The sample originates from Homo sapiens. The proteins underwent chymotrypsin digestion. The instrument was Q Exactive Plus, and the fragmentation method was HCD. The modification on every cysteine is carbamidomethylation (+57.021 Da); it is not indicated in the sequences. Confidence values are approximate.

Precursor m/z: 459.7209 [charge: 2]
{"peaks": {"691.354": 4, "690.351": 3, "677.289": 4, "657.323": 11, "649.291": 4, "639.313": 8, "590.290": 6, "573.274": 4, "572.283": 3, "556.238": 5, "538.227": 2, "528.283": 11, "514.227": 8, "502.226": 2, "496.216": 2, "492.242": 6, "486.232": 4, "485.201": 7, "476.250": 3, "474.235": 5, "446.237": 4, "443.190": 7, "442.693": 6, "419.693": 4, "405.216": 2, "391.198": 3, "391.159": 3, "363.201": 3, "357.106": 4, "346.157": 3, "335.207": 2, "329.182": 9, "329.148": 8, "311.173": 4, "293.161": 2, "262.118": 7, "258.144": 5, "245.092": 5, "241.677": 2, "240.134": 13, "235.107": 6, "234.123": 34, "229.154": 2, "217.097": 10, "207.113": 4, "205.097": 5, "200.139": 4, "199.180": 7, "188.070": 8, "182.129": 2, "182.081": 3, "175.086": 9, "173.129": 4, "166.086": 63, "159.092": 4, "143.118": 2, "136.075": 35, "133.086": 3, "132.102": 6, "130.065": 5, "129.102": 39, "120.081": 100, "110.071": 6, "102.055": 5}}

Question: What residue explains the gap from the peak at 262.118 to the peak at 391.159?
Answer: gap=129.041; residue=glutamate (E); residue mass=129.043

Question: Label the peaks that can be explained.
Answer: y(1) +F 166.086 | y(2) +Y 329.148 | y(4) +KA 528.283 | y(5) +E 657.323 | b(2) +NF 262.118 | b(3) +E 391.159 | b(5) +KA 590.290 | y(5)-H2O 639.313 | b(2)-NH3 245.092 | b(4)-NH3 502.226 | b(5)-H2O 572.283 | a(2) 234.123 | internal KA 200.139 | internal AY-CO 207.113 | internal AY 235.107 | internal EK-H2O 240.134 | internal EK 258.144 | internal EKA-H2O 311.173 | internal EKA 329.182 | internal KAY 363.201 | internal FEK 405.216 | internal FEKA 476.250 | internal EKAY 492.242 | E immonium 102.055 | F immonium 120.081 | Y immonium 136.075

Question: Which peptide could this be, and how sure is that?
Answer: NFEKAYF (prob. 95%)

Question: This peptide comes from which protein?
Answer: AP-1 complex subunit sigma-1A (AP1S1, P61966), residues 106 to 112 (other genes whose proteins hold it: 2).

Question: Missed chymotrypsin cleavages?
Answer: 2, on the C-terminal side of F2 and Y6.

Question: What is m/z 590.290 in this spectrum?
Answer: The ion b(5) gives the peak at m/z 590.290; it corresponds to the first 5 residues (NFEKA), charge 1+.

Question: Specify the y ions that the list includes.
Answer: y1, y2, y4 and y5.